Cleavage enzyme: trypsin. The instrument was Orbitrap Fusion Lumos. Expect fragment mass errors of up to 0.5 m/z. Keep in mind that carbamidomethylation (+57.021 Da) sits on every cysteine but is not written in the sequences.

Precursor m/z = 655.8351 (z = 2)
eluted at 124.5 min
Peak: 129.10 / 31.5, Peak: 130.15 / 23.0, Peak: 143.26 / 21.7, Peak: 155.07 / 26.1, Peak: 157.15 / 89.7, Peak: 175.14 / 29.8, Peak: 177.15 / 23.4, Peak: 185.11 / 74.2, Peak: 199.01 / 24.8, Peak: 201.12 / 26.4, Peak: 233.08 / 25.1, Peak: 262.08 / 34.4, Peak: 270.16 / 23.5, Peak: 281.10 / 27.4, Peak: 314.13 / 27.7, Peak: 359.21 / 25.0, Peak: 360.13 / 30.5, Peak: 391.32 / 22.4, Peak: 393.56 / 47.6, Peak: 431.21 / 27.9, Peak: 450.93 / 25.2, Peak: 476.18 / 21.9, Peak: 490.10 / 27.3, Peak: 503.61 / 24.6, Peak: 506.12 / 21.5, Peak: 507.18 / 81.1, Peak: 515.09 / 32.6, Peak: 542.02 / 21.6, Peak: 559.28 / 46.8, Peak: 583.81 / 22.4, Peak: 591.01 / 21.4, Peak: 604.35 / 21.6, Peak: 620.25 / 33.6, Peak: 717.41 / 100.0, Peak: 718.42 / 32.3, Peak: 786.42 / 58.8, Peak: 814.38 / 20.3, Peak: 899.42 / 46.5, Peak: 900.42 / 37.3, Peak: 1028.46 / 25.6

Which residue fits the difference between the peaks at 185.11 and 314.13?
Delta = 129.02; match: glutamate (E) (residue mass 129.04).

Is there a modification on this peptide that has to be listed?
Yes. Reportable: phosphorylation on S5.

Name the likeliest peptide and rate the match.
#1 LAELS(+79.97)PIFANR (0.99)

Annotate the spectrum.
- a2+ or y1-H2O+, 157.15
- y1+, 175.14
- b2+, 185.11
- b3+, 314.13
- y6++, 359.21
- y3+, 360.13
- y4+, 507.18
- y5+, 620.25
- y6+, 717.41
- y6+ isotope, 718.42
- y7-H3PO4+, 786.42
- y8-H3PO4+, 899.42
- y9-H3PO4+, 1028.46